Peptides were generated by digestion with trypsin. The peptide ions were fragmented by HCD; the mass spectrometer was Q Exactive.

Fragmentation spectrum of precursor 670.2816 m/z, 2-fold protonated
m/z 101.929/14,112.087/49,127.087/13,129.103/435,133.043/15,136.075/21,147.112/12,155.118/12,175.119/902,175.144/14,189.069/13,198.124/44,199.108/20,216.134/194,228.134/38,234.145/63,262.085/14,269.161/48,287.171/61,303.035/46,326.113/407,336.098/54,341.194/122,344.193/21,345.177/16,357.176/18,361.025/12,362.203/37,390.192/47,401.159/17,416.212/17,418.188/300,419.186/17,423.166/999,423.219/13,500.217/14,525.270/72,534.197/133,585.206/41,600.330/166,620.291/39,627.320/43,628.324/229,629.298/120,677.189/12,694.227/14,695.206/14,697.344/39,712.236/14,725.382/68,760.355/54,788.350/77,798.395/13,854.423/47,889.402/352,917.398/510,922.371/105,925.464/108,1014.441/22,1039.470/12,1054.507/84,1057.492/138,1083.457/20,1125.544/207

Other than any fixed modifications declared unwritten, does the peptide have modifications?
Yes, list carbamidomethylation on C1, carbamidomethylation on C6 and trioxidation on C9.

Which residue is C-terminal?
Arginine, R.

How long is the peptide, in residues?
A total of 10 residues.

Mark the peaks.
- 175.119: y1 +R
- 326.113: y2 +C(triox)
- 423.166: y3 +P
- 712.236: y5 +C(cam)E
- 922.371: y7 +PI
- 262.085: b2 +C(cam)T
- 418.188: b3 +R
- 628.324: b5 +PI
- 788.350: b6 +C(cam)
- 917.398: b7 +E
- 1014.441: b8 +P
- 534.197: y4-H2O
- 694.227: y5-H2O
- 695.206: y5-NH3
- 401.159: b3-NH3
- 133.043: a1
- 390.192: a3
- 600.330: a5
- 760.355: a6
- 889.402: a7
- 500.217: int PIC(cam)E
- 112.087: imm. R-NH3

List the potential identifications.
C(cam)TRPIC(cam)EPC(triox)R (90%)

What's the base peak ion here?
Peak at m/z 423.166, assigned y3: the last 3 residues (PCR), charge 1+.